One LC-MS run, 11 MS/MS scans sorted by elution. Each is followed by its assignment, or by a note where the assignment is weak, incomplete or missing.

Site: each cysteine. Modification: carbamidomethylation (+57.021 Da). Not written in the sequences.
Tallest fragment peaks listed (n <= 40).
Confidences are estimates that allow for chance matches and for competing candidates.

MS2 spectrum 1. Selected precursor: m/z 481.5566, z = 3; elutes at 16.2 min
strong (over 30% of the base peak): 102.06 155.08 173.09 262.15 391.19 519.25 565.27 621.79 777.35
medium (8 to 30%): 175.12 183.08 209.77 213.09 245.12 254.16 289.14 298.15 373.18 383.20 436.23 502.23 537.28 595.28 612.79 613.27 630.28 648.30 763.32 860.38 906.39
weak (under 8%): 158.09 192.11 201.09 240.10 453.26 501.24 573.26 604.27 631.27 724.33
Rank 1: EAPREPDEQESR, probability 99%
Chemical formula: C57H91N19O25
Fragment assignments:
102.06,a(1)
158.09,y(1)-NH3
173.09,a(2)
175.12,y(1)
183.08,b(2)-H2O
201.09,b(2)
213.09,internal PD
245.12,y(2)-NH3
254.16,internal PR
262.15,y(2)
373.18,y(3)-H2O
383.20,internal PRE
391.19,y(3)
436.23,b(4)-H2O
501.24,y(4)-H2O
502.23,y(4)-NH3
519.25,y(4)
565.27,b(5)-H2O
573.26,y(9)++
595.28,internal PREPD
612.79,y(10)-H2O++
621.79,y(10)++
630.28,y(5)-H2O
631.27,y(5)-NH3
648.30,y(5)
724.33,internal PREPDE
763.32,y(6)
777.35,b(7)-H2O
860.38,y(7)
906.39,b(8)-H2O

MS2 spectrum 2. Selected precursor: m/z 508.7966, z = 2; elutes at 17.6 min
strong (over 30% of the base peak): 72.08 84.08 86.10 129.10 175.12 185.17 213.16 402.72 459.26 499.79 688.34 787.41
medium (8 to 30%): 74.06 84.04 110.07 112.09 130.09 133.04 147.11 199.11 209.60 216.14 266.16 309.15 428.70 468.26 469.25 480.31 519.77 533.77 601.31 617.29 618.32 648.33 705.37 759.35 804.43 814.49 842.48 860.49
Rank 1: VLVSSARER, probability 99%
Chemical formula: C42H77N15O14
Fragment assignments:
72.08,immonium V
84.04,immonium E-H2O
86.10,immonium L/I
112.09,immonium R-NH3
175.12,y(1)
185.17,a(2)
213.16,b(2)
402.72,y(7)++
459.26,y(8)++
499.79,precursor-H2O++
601.31,y(5)-NH3
688.34,y(6)-NH3
705.37,y(6)
787.41,y(7)-NH3
804.43,y(7)
842.48,b(8)

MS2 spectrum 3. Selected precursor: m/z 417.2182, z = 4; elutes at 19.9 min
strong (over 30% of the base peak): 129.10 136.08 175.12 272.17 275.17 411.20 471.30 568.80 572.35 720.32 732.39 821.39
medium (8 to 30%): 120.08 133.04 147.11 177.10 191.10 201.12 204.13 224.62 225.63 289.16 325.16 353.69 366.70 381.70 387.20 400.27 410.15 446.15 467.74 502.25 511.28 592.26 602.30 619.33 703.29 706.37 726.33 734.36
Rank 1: LAAM[+15.9949]FRDLVFHSSR, probability 85%; or something else, probability 15%
Chemical formula: C74H116N22O20S
Fragment assignments:
120.08,immonium F
175.12,y(1)
353.69,b(6)++
366.70,y(6)++
411.20,b(7)++
467.74,b(8)++
706.37,b(6)
821.39,b(7)

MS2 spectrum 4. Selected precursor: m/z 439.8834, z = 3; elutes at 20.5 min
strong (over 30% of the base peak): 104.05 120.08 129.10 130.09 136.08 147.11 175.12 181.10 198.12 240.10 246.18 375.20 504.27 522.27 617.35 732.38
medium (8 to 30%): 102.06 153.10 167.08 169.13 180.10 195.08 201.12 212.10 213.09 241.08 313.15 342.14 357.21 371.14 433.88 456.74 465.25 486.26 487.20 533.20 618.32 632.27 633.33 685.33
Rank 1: QEMESGITTPPK, probability 60%; or something else, probability 40%
Fragment assignments:
102.06,immonium E
104.05,immonium M
129.10,y(1)-H2O
130.09,y(1)-NH3
147.11,y(1)
240.10,b(2)-H2O
241.08,b(2)-NH3
357.21,y(7)++
371.14,b(3)-H2O
433.88,precursor-H2O+++
456.74,y(9)-NH3++
465.25,y(9)++

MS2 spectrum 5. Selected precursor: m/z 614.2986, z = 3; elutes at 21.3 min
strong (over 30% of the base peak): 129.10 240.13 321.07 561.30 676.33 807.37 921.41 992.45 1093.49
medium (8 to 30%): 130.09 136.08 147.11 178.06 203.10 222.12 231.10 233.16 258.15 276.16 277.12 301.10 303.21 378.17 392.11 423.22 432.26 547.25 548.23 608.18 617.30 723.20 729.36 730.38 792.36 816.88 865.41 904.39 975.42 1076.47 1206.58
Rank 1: EKTEFLTANMDEERK, probability 99%
Chemical formula: C77H125N21O29S
Fragment assignments:
129.10,y(1)-H2O
130.09,y(1)-NH3
147.11,y(1)
203.10,internal TE-CO
231.10,internal TE
240.13,b(2)-H2O
258.15,b(2)
277.12,internal EF
303.21,y(2)
378.17,internal TEF
432.26,y(3)
547.25,y(9)++
561.30,y(4)
617.30,b(5)-H2O
676.33,y(5)
730.38,b(6)-H2O
792.36,y(13)++
807.37,y(6)
904.39,y(7)-NH3
921.41,y(7)
975.42,y(8)-NH3
992.45,y(8)
1076.47,y(9)-NH3
1093.49,y(9)
1206.58,y(10)

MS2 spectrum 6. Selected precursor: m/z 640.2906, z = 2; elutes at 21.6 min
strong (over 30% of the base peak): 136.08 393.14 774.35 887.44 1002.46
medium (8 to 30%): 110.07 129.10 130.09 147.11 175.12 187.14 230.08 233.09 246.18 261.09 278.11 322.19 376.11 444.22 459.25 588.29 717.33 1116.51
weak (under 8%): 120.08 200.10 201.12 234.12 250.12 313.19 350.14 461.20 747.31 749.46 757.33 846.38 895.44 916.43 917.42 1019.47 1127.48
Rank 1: YNDLGEEHFR, probability 99%
Chemical formula: C56H78N16O19
Fragment assignments:
110.07,immonium H
120.08,immonium F
136.08,immonium Y
175.12,y(1)
230.08,internal ND
250.12,a(2)
261.09,b(2)-NH3
278.11,b(2)
322.19,y(2)
376.11,b(3)-NH3
393.14,b(3)
444.22,y(7)++
459.25,y(3)
588.29,y(4)
717.33,y(5)
757.33,y(6)-NH3
774.35,y(6)
887.44,y(7)
1002.46,y(8)
1116.51,y(9)

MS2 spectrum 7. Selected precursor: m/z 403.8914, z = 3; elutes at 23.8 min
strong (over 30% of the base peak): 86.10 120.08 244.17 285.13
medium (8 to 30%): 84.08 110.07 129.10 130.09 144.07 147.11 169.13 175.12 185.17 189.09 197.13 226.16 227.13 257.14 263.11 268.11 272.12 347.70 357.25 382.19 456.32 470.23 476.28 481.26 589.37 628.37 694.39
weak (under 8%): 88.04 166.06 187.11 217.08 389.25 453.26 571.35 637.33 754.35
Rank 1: FHPVTGDVLPK, probability 99%
Chemical formula: C57H88N14O15
Fragment assignments:
84.08,immonium K-NH3
86.10,immonium L/I
88.04,immonium D
110.07,immonium H
120.08,immonium F
129.10,y(1)-H2O
130.09,y(1)-NH3
147.11,y(1)
169.13,internal PV-CO
197.13,internal PV
226.16,y(2)-H2O
244.17,y(2)
257.14,a(2)
272.12,internal GDV
285.13,b(2)
357.25,y(3)
382.19,b(3)
453.26,a(4)
456.32,y(4)
470.23,internal PVTGD
481.26,b(4)
571.35,y(5)
628.37,y(6)
754.35,b(7)

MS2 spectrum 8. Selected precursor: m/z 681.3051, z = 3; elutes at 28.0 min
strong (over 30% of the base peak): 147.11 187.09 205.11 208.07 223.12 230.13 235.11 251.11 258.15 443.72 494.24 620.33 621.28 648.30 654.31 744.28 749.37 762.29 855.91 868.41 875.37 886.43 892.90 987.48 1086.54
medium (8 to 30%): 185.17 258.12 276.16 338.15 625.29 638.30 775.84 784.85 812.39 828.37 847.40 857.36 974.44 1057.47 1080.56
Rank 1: AWEDALDGYCDREQSVK, probability 90%
Chemical formula: C86H128N24O32S
Fragment assignments:
147.11,y(1)
230.13,a(2)
621.28,y(10)++
828.37,y(14)++
892.90,y(15)++

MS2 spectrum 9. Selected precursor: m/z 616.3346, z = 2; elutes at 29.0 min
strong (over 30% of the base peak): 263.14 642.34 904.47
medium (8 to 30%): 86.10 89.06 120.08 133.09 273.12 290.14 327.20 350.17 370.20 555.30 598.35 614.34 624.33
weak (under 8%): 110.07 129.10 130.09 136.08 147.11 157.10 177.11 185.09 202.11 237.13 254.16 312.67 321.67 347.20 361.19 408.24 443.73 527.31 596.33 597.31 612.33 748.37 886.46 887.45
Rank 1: unknown

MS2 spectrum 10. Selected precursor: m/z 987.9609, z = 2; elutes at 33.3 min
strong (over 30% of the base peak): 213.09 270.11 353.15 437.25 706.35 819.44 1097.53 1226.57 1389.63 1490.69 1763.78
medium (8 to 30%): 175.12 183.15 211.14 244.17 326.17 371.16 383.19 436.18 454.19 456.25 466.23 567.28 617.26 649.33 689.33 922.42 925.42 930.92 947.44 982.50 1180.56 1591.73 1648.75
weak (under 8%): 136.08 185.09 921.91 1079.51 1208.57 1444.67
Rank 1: no peptide assigned

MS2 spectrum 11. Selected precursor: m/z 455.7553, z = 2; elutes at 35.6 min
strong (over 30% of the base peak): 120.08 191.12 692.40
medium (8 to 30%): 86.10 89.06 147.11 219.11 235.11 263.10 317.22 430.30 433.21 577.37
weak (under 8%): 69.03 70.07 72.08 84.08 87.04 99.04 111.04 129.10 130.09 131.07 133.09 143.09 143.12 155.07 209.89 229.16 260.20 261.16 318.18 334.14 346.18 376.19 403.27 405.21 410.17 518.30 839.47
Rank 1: AFDFLGIK, probability 99%
Chemical formula: C45H67N9O11
Fragment assignments:
84.08,immonium K-NH3
86.10,immonium L/I
120.08,immonium F
129.10,y(1)-H2O
130.09,y(1)-NH3
147.11,y(1)
191.12,a(2)
219.11,b(2)
235.11,internal FD-CO
260.20,y(2)
261.16,internal FL
263.10,internal FD
317.22,y(3)
318.18,internal FLG
334.14,b(3)
376.19,internal DFL
410.17,internal FDF
430.30,y(4)
433.21,internal DFLG
577.37,y(5)
692.40,y(6)
839.47,y(7)

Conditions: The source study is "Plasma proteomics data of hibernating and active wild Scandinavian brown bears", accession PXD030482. In terms of species, the sample is from Ursus arctos arctos. EDTA plasma denatured with deoxycholate, reduced, alkylated, 50K MWCO filtration, permeate trypsin digested, StageTip desalted; nanoLC (C18, 60 min gradient) Q Exactive HF, data-dependent top-20 HCD, positive mode. Sample details: material: blood plasma (EDTA); extract: 50K MWCO filter permeate. Digestion enzyme: trypsin. The instrument in this experiment was Q Exactive HF; ions were fragmented by HCD.